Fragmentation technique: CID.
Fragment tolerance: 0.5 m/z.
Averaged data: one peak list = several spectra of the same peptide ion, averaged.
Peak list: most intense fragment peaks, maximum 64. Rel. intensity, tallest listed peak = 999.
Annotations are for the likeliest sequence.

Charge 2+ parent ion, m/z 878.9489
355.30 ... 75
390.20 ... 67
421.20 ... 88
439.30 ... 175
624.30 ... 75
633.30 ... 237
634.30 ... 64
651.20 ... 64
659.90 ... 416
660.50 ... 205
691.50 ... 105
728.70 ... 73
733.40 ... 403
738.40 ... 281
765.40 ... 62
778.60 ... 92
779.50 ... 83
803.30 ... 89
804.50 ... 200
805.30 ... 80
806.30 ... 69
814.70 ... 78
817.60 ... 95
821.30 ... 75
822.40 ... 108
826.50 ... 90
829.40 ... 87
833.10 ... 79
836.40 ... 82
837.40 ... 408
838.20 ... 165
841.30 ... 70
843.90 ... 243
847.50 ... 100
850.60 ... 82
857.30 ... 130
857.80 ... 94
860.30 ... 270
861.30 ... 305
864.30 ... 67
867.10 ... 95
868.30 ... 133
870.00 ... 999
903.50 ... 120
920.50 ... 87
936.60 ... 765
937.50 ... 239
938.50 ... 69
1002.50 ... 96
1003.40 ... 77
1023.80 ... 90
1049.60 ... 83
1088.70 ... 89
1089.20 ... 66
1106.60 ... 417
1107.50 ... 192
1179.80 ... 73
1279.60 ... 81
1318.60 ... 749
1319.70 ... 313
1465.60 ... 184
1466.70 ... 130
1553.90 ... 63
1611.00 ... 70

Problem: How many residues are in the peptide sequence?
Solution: Length: 16 residues.

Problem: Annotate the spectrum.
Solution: 390.20 y(4), 421.20 b(3)-18, 439.30 b(3), 624.30 y(6), 633.30 b(5)-18, 651.20 b(5), 659.90 y(13)^2, 733.40 y(14)^2, 738.40 y(7), 803.30 b(7)-18, 804.50 b(7)-17, 821.30 b(7), 837.40 y(8), 870.00 parent-18^2, 903.50 b(8)-17, 920.50 b(8), 936.60 y(9), 937.50 y(9) 13C, 1002.50 b(9)-17, 1003.40 b(9)-17 13C, 1049.60 y(10), 1106.60 y(11), 1107.50 y(11) 13C, 1279.60 b(11)-17, 1318.60 y(13), 1319.70 y(13) 13C, 1465.60 y(14), 1466.70 y(14) 13C, 1553.90 b(14)

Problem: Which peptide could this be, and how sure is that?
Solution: QYFPDGIVVNYASVGK 99%

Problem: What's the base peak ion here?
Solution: m/z 870.00 is identified as parent-18^2, representing the whole peptide after loss of water.

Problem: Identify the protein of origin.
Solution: Putative exopolyphosphatase (SPAC2F3.11, O14094), residues 259 to 274.